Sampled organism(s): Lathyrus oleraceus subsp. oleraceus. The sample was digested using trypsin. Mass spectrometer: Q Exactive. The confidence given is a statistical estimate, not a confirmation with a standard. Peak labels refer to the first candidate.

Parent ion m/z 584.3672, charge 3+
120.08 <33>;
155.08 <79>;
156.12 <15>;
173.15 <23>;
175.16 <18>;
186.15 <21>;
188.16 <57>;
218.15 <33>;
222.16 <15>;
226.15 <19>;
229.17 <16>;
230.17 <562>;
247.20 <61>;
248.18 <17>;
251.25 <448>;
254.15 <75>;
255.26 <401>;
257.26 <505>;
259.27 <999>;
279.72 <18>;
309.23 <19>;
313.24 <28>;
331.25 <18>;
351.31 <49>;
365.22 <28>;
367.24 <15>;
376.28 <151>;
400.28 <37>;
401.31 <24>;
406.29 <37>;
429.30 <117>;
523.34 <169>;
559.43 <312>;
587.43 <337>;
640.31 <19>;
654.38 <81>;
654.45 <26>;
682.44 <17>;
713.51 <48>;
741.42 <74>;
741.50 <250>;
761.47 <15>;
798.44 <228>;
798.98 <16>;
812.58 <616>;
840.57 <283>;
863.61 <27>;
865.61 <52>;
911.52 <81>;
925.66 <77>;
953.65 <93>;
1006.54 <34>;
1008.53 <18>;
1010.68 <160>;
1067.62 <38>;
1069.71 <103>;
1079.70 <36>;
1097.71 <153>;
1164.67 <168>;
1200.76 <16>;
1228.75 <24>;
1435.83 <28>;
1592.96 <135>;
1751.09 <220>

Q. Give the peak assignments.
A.
| m/z | ion |
|---|---|
| 376.28 | y1 +K(tmt) |
| 523.34 | y2 +F |
| 654.38 | y3 +M |
| 741.42 | y4 +S |
| 798.44 | y5 +G |
| 911.52 | y6 +I |
| 1067.62 | y8 +GV |
| 1164.67 | y9 +P |
| 587.43 | b1 +(tmt)-K(tmt) |
| 741.50 | b3 +PG |
| 840.57 | b4 +V |
| 953.65 | b5 +I |
| 1010.68 | b6 +G |
| 1097.71 | b7 +S |
| 1228.75 | b8 +M |
| 1079.70 | b7-H2O |
| 559.43 | a1 |
| 713.51 | a3 |
| 812.58 | a4 |
| 925.66 | a5 |
| 1069.71 | a7 |
| 1200.76 | a8 |
| 1751.09 | parent |
| 254.15 | internal-PGV |
| 367.24 | internal-PGVI |
| 120.08 | Imm-F |
| 230.17 | cleaved tag |

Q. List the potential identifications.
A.
1. (tmt)-K(tmt)PGVIGSMFK(tmt) - 99%

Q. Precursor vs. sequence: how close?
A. Error +0.8 ppm vs. calculated m/z 584.3667.

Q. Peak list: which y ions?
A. y1, y2, y3, y4, y5, y6, y8 and y9.

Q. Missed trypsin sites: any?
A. No missed sites.

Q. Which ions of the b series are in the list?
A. b1, b3, b4, b5, b6, b7 and b8.